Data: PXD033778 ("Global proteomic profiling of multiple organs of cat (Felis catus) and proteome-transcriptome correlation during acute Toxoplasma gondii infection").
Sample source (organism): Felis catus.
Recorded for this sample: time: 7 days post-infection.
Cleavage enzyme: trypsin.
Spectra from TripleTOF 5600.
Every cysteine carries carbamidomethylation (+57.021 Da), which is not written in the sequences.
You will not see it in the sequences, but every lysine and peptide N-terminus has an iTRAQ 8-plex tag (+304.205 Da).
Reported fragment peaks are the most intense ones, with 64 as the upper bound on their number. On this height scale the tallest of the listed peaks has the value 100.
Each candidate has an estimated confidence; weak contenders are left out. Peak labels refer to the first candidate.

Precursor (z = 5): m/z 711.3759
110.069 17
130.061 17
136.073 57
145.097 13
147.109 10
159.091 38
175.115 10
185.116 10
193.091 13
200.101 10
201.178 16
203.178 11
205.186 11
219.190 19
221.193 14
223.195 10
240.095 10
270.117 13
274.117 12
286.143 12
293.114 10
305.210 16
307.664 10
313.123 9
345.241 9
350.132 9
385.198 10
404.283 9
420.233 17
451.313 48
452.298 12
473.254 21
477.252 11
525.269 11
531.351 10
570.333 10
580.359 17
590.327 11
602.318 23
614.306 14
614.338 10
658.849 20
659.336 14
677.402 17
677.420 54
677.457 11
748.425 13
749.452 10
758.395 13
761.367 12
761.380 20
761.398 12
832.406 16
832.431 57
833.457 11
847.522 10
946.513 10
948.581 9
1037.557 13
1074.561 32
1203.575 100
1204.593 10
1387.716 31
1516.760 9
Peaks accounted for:
| m/z | ion |
|---|---|
| 451.313 | y1 |
| 580.359 | y2 |
| 677.420 | y3 |
| 847.522 | y5 |
| 948.581 | y6 |
| 420.233 | b1 |
| 477.252 | b2 |
| 307.664 | b3²⁺ |
| 761.380 | b4 |
| 832.431 | b5 |
| 473.254 | b6²⁺ |
| 1074.561 | b7 |
| 1203.575 | b8 |
| 658.849 | b9²⁺ |
| 1387.716 | b10 |
| 758.395 | b11²⁺ |
| 946.513 | y14-H2O²⁺ |
| 200.101 | AQ internal |
| 293.114 | YE internal |
| 110.069 | Imm-H |
| 136.073 | Imm-Y |
| 159.091 | Imm-W |
| 305.210 | whole tag |
Proposed peptide: DGHFALEELAQAGYEVVGLDWTVAPEK, probability 99%
Modified residues: only the fixed ones | Formula: C148[13C]14H246N38[15N]2O49 | Theoretical neutral mass: 3551.8398 Da | Matched intensity: 56% | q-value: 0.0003 | Measured neutral mass: 3551.843 Da | Stretches of unproven order: A12-W21, V23-A24